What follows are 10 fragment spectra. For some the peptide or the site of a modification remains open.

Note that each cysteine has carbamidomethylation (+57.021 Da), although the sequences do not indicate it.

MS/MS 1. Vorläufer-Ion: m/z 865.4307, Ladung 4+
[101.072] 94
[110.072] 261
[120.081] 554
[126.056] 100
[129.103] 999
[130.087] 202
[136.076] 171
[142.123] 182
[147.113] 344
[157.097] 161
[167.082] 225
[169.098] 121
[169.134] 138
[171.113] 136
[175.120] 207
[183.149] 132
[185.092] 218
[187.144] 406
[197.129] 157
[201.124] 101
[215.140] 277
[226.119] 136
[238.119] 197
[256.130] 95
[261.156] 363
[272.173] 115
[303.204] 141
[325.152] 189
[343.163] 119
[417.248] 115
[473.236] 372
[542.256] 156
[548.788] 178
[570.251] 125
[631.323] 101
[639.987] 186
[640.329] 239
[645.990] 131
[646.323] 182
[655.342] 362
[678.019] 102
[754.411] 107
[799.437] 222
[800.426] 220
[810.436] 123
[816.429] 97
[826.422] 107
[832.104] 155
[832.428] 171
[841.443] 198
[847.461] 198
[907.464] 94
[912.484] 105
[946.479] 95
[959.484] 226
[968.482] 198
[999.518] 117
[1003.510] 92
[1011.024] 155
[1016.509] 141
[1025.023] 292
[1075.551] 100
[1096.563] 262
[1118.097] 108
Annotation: 147.113 = y1+; 261.156 = y2+; 473.236 = y4+; 646.323 = y18+++; 215.140 = b2+; 1025.023 = b19++; 1075.551 = b20++; 816.429 = b23+++; 129.103 = y1-H2O+; 130.087 = y1-NH3+; 542.256 = y5-H3PO4+; 655.342 = y6-H3PO4+; 754.411 = y7-H3PO4+; 841.443 = y8-H3PO4+; 912.484 = y9-H3PO4+; 999.518 = y10-H3PO4+; 1096.563 = y11-H3PO4+; 548.788 = y11-H3PO4++; 197.129 = b2-H2O+; 1016.509 = b19-NH3++; 187.144 = a2+; 238.119 = int. PSA-H2O; 256.130 = int. PSA; 343.163 = int. PSAS; 101.072 = imm(Q)
Shortlist:
  ITPPQGRPLQSDDDRLTASTLPSASVIS(ph)PDNK isolated at M+2 - probable, 90%

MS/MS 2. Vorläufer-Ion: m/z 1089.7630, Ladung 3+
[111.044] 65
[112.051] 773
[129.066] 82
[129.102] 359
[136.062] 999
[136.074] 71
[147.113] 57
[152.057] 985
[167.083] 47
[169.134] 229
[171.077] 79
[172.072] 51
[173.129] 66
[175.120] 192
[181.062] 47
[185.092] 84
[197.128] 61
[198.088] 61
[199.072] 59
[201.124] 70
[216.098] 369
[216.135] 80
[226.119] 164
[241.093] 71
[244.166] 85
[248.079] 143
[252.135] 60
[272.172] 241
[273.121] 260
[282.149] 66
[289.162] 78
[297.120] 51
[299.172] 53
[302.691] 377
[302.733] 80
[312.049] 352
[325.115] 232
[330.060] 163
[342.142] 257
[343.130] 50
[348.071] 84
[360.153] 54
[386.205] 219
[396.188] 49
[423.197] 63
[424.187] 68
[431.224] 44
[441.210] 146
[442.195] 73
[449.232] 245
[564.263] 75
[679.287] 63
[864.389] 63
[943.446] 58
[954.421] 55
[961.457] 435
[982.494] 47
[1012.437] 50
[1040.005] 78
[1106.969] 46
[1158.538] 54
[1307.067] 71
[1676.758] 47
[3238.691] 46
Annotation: 147.113 = y1+; 449.232 = y5+; 564.263 = y6+; 679.287 = y7+; 864.389 = y9+; 961.457 = y10+; 216.098 = b2+; 273.121 = b3+; 360.153 = b4+; 129.102 = y1-H2O+; 216.135 = y2-H2O+; 431.224 = y5-H2O+; 424.187 = y9-NH3++; 943.446 = y10-H2O+; 198.088 = b2-H2O+; 199.072 = b2-NH3+; 342.142 = b4-H2O+; 343.130 = b4-NH3+; 441.210 = b5-H2O+; 442.195 = b5-NH3+; 136.074 = imm(Y)
Shortlist:
  TNGSVSSLNGMDYSGS(ph)EDES(ph)KPGKDDGTGSK isolated at M+1 - unlikely, 15%
  TNGSVSS(ph)LNGMDYSGSEDES(ph)KPGKDDGTGSK isolated at M+1 - unlikely, 10%
  TNGSVSSLNGMDYS(ph)GSEDES(ph)KPGKDDGTGSK isolated at M+1 - unlikely, 10%
  TNGSVS(ph)SLNGMDYSGSEDES(ph)KPGKDDGTGSK isolated at M+1 - unlikely, 5%
  something else - possible, 60%

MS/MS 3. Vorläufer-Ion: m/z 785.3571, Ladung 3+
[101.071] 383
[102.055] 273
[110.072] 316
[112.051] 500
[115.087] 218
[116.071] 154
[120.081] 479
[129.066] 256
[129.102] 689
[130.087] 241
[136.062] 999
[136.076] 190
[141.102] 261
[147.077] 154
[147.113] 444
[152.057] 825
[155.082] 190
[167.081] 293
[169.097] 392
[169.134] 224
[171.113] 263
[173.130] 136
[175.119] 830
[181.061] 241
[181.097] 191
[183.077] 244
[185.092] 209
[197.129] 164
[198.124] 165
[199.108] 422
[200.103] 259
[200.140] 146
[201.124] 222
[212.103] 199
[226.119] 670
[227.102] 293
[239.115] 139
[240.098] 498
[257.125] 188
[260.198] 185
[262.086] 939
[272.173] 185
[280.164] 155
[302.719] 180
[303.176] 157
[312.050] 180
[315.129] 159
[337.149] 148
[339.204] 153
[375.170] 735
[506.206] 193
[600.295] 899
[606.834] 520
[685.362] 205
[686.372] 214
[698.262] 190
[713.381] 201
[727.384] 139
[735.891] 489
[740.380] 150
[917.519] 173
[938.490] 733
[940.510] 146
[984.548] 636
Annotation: 175.119 = y1+; 303.176 = y2+; 698.262 = y5+; 262.086 = b2+; 375.170 = b3+; 506.206 = b4+; 600.295 = y5-H3PO4+; 713.381 = y6-H3PO4+; 938.490 = y8-H3PO4+; 339.204 = int. PQL; 101.071 = imm(Q); 102.055 = imm(E)
Shortlist:
  NM(ox)IMPSIEQQQPQLPMS(ph)QR isolated at M+2 - probable, 85%
  something else - unlikely, 15%

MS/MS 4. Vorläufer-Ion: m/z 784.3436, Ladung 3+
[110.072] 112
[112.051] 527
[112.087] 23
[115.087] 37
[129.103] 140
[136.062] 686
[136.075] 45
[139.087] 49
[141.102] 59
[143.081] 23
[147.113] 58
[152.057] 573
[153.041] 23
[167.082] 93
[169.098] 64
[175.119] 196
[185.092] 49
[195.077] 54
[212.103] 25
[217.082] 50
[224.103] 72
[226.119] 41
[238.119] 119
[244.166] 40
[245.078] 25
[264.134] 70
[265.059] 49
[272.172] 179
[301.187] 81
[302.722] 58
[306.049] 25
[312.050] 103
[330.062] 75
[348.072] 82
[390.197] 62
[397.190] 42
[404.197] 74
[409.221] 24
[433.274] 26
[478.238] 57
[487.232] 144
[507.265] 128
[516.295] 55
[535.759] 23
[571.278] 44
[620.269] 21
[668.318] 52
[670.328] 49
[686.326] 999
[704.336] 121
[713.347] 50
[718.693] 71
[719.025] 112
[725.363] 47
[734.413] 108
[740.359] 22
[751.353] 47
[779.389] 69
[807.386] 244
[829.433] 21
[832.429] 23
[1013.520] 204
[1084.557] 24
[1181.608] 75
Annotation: 175.119 = y1+; 516.295 = y4+; 829.433 = y7+; 1013.520 = y9+; 507.265 = y9++; 1084.557 = y10+; 1181.608 = y11+; 670.328 = b7-H3PO4+; 807.386 = b8-H3PO4+; 404.197 = b8-H3PO4++; 620.269 = b12-H3PO4++; 751.353 = parent-H3PO4+++; 110.072 = imm(H); 112.087 = imm(R-NH3)
Shortlist:
  S(ph)ASRQTGHPS(ph)PAPSNAQPMIR isolated at M+1 - likely, 75%
  SAS(ph)RQTGHPS(ph)PAPSNAQPMIR isolated at M+1 - unlikely, 10%
  SASRQT(ph)GHPS(ph)PAPSNAQPMIR isolated at M+1 - unlikely, 5%

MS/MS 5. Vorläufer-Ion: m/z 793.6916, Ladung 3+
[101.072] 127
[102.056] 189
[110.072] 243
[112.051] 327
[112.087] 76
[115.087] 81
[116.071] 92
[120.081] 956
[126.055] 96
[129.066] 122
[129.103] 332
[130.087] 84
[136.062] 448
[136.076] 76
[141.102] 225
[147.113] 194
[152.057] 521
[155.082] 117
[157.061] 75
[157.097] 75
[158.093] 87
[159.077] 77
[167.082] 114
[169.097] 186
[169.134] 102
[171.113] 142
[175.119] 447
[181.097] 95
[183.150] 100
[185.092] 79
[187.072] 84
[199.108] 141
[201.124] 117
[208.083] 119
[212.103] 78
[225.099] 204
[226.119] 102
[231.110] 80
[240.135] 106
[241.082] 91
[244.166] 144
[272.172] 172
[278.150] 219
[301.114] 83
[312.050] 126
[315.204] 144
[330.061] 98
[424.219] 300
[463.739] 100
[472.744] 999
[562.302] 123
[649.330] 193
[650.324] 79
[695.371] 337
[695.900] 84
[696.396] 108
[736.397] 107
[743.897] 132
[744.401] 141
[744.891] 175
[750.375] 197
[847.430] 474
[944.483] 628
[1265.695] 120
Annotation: 175.119 = y1+; 562.302 = y6+; 649.330 = y7+; 750.375 = y8+; 847.430 = y9+; 424.219 = y9++; 944.483 = y10+; 472.744 = y10++; 158.093 = y1-NH3+; 463.739 = y10-H2O++; 157.061 = b2-H3PO4+; 301.114 = b4-H3PO4+; 112.087 = imm(R-NH3); 120.081 = imm(F)
Shortlist:
  SS(ph)SGLSDTLAGSSGFPPTSSGSVGR isolated at M+1 - unlikely, 20%
  S(ph)SSGLSDTLAGSSGFPPTSSGSVGR isolated at M+1 - unlikely, 20%
  SSSGLS(ph)DTLAGSSGFPPTSSGSVGR isolated at M+1 - unlikely, 10%
  SSS(ph)GLSDTLAGSSGFPPTSSGSVGR isolated at M+1 - unlikely, 10%
  something else - possible, 40%

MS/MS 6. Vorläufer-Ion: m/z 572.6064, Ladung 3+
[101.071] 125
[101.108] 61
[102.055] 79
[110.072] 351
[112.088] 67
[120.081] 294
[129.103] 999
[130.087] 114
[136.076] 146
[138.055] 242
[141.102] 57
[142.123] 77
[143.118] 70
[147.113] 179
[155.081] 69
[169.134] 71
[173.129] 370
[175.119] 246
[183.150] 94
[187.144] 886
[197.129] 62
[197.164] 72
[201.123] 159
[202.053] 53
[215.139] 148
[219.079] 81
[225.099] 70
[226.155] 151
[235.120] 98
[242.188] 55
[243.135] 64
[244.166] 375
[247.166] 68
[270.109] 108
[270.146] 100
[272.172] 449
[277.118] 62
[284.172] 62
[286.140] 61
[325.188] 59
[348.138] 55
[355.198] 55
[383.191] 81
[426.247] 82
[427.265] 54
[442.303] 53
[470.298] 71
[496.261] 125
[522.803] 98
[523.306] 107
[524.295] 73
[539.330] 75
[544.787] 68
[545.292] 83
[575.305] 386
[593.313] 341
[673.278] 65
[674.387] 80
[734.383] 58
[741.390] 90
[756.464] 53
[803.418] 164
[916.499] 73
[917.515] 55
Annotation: 147.113 = y1+; 244.166 = y2+; 756.464 = y7+; 427.265 = y8++; 201.123 = b2+; 129.103 = y1-H2O+; 130.087 = y1-NH3+; 226.155 = y2-H2O+; 270.146 = b3-H2O+; 173.129 = a2+; 101.108 = imm(K); 102.055 = imm(E); 120.081 = imm(F)
Shortlist:
  SLSMFES(ph)PGDIVKPK isolated at M+1 - possible, 45%
  SLS(ph)MFESPGDIVKPK isolated at M+1 - unlikely, 20%
  something else - unlikely, 35%

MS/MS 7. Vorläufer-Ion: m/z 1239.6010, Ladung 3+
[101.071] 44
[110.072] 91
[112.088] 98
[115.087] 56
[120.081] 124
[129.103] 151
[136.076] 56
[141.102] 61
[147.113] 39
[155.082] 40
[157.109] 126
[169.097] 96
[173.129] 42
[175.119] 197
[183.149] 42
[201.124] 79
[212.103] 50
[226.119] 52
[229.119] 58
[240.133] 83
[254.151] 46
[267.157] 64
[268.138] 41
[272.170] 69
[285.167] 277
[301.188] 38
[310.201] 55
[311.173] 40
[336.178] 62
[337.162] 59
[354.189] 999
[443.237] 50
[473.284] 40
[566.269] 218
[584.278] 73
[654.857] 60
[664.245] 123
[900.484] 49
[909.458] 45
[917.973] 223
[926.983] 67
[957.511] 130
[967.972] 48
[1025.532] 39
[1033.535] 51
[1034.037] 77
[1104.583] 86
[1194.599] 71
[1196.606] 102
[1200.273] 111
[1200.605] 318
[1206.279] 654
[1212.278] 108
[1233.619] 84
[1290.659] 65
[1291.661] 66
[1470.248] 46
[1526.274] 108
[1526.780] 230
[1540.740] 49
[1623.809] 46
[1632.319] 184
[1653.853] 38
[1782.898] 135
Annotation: 175.119 = y1+; 473.284 = y4+; 900.484 = y9+; 957.511 = y10+; 1104.583 = y11+; 1290.659 = y12+; 1540.740 = y14+; 1653.853 = y15+; 1782.898 = y16+; 1526.274 = y28++; 1632.319 = y30++; 285.167 = b2+; 664.245 = b5+; 909.458 = b16++; 157.109 = y1-H2O+; 1623.809 = y30-NH3++; 267.157 = b2-H2O+; 268.138 = b2-NH3+; 354.189 = b3-H3PO4+; 566.269 = b5-H3PO4+; 654.857 = b12-H3PO4++; 917.973 = b17-H3PO4++; 1206.279 = parent-H3PO4+++; 155.082 = int. GP; 173.129 = int. LS-CO; 201.124 = int. LS; 212.103 = int. PN; 229.119 = int. DL; 311.173 = int. PNV; 101.071 = imm(Q); 112.088 = imm(R-NH3); 120.081 = imm(F); 136.076 = imm(Y); 1291.661 = y12+ M+1; 1526.780 = y28++ M+1
Shortlist:
  RQS(ph)PDLSSSLVRPNVTDEISYWFGPSSGVGLQR isolated at M+2 - probable, 90%

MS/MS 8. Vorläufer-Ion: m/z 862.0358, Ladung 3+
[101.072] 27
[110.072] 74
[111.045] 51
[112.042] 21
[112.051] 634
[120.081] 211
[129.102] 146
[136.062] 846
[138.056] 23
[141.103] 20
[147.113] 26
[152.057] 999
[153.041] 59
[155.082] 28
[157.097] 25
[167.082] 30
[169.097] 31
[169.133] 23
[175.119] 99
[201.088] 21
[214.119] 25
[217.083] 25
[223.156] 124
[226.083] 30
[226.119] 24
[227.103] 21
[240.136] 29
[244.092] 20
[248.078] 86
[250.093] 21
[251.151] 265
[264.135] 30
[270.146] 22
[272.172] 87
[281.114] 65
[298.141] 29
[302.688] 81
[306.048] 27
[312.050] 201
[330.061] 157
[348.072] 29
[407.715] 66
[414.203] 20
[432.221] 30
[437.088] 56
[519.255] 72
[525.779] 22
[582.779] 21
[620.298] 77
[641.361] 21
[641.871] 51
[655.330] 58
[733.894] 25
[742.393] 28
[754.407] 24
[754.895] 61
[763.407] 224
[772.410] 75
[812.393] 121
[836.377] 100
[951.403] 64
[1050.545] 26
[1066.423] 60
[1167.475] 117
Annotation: 175.119 = y1+; 432.221 = y4+; 519.255 = y5+; 620.298 = y6+; 836.377 = y8+; 951.403 = y9+; 1066.423 = y10+; 1167.475 = y11+; 251.151 = b2+; 223.156 = a2+; 110.072 = imm(H)
Shortlist:
  HLPATSSS(ph)PPSSSVTDDSETSGAER isolated at M+2 - possible, 40%
  HLPATSS(ph)SPPSSSVTDDSETSGAER isolated at M+2 - unlikely, 15%
  HLPATSSSPPSSS(ph)VTDDSETSGAER isolated at M+2 - unlikely, 15%
  HLPATSSSPPSS(ph)SVTDDSETSGAER isolated at M+2 - unlikely, 5%
  something else - unlikely, 25%

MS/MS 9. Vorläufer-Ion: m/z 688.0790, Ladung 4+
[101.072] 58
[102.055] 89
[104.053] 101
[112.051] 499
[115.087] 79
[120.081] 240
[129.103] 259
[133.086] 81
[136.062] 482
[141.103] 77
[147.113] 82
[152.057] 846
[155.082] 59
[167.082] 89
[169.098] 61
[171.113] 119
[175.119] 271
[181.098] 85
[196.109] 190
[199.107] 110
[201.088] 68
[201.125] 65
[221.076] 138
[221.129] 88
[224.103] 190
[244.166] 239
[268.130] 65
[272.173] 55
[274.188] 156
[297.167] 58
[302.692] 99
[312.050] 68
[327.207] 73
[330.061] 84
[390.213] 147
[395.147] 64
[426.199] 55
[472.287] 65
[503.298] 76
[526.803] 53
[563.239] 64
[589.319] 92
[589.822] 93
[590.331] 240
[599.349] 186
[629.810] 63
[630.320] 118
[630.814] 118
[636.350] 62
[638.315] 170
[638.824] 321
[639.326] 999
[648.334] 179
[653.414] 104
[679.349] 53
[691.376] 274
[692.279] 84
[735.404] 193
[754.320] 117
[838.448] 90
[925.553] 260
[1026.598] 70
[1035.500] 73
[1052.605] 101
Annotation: 175.119 = y1+; 274.188 = y2+; 599.349 = y5+; 925.553 = y8+; 1026.598 = y9+; 636.350 = y12++; 735.404 = y14++; 754.320 = b8-H3PO4+; 101.072 = imm(Q); 102.055 = imm(E); 104.053 = imm(M)
Shortlist:
  MPPSQSGS(ph)PGSSVPTSSATPTKPVEVR isolated at M+1 - possible, 45%
  MPPS(ph)QSGSPGSSVPTSSATPTKPVEVR isolated at M+1 - unlikely, 15%
  MPPSQS(ph)GSPGSSVPTSSATPTKPVEVR isolated at M+1 - unlikely, 10%
  MPPSQSGSPGSS(ph)VPTSSATPTKPVEVR isolated at M+1 - unlikely, 10%
  something else - unlikely, 20%

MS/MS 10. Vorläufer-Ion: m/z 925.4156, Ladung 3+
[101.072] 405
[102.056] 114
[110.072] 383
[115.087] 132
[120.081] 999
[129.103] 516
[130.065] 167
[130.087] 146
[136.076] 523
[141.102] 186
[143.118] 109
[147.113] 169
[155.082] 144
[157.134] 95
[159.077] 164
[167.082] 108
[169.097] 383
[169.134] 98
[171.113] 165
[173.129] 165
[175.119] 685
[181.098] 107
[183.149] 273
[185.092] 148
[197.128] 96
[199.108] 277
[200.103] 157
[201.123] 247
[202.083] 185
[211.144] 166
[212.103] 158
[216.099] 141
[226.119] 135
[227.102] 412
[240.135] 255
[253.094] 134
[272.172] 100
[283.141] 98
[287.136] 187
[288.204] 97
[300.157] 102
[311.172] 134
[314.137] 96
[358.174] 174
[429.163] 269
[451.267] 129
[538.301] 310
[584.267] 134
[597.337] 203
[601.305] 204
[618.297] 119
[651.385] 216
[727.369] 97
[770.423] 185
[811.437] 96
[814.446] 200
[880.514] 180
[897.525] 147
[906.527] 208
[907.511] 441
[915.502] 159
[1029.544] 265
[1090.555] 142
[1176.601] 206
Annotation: 175.119 = y1+; 288.204 = y2+; 451.267 = y3+; 538.301 = y4+; 651.385 = y5+; 814.446 = y6+; 915.502 = y7+; 1029.544 = y8+; 1176.601 = y9+; 159.077 = b2+; 287.136 = b3+; 358.174 = b4+; 314.137 = int. SPE; 429.163 = int. PESD; 101.072 = imm(Q); 102.056 = imm(E); 120.081 = imm(F); 136.076 = imm(Y)
Shortlist:
  SAQASS(ph)PTASSPESDLFNTYLSYLR isolated at M+2 - possible, 40%
  SAQASSPTASS(ph)PESDLFNTYLSYLR isolated at M+2 - unlikely, 25%
  SAQAS(ph)SPTASSPESDLFNTYLSYLR isolated at M+2 - unlikely, 10%
  SAQASSPTAS(ph)SPESDLFNTYLSYLR isolated at M+2 - unlikely, 10%
  something else - unlikely, 15%

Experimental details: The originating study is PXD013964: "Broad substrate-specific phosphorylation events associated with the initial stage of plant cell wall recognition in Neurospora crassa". The sample was obtained from Neurospora crassa. Enzyme used for proteolysis: trypsin. Tandem mass spectra were obtained on Q Exactive.